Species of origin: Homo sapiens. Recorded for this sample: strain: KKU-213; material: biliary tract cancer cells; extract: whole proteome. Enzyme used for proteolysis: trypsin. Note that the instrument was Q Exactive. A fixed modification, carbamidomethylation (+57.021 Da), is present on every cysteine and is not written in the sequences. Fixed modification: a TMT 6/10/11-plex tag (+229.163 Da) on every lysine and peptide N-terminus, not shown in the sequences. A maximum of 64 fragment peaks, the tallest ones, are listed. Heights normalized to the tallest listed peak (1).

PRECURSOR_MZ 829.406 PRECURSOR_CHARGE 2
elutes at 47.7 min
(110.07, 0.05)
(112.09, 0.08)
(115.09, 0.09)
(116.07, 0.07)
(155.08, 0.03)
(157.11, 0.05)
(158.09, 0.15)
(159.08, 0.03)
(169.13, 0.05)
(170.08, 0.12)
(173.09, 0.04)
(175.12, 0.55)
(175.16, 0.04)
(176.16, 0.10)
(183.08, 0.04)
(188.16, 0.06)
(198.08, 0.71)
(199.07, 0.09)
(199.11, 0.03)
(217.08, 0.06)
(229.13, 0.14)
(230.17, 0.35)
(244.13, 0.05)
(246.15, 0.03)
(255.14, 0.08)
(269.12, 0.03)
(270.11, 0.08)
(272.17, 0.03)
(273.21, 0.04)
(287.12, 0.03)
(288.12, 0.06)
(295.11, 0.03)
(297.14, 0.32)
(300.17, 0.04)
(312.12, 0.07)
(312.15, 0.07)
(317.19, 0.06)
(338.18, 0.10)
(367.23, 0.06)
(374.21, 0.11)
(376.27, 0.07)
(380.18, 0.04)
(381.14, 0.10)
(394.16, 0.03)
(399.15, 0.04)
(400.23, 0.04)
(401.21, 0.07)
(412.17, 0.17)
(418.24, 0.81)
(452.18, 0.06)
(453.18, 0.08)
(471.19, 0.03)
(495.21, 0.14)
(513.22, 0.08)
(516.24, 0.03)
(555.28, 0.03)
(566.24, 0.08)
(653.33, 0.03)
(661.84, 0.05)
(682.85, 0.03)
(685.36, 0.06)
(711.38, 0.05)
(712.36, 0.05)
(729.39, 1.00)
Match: unknown